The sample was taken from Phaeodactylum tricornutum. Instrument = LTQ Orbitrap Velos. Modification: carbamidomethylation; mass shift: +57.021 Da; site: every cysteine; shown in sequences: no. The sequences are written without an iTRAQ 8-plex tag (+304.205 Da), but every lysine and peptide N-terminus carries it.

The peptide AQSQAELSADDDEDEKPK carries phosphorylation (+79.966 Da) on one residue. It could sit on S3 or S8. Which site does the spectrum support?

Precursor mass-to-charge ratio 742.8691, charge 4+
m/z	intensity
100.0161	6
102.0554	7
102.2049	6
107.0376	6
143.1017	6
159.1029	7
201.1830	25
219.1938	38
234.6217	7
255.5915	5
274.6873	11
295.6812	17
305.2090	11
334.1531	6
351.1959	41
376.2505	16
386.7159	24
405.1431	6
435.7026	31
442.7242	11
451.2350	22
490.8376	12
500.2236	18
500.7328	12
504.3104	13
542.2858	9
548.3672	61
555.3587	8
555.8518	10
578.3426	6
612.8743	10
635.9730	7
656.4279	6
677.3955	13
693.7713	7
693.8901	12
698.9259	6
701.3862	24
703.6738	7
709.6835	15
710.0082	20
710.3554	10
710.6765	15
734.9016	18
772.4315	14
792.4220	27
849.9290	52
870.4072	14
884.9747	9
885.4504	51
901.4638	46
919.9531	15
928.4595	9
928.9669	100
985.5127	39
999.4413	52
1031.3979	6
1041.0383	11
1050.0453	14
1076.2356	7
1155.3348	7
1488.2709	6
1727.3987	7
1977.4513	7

S3 bears the modification, and the peptide is AQS[Phospho]QAELSADDDEDEKPK. y_11(2+) at 928.9669, y_12(2+) at 985.5127 and b_6 at 999.4413 can be explained by S3 but not by S8.

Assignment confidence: very high
Annotation:
928.97: y_11(2+)
548.37: y_2
849.93: y_9(2+)
999.44: b_6
885.45: y_10(2+)
901.46: b_6-H3PO4
985.51: y_12(2+)
792.42: y_8(2+)
701.39: b_4-H3PO4
734.90: y_7(2+)
376.25: b_1
919.95: y_11-H2O(2+)
1050.05: y_13(2+)
870.41: b_5
772.43: b_5-H3PO4
677.40: y_6(2+)
504.31: b_2
490.84: y_3(2+)
274.69: y_2(2+)
1041.04: y_13-H2O(2+)
305.21: cleaved tag
612.87: y_5(2+)
555.85: y_4(2+) M+1
555.36: y_4(2+)
102.06: immonium E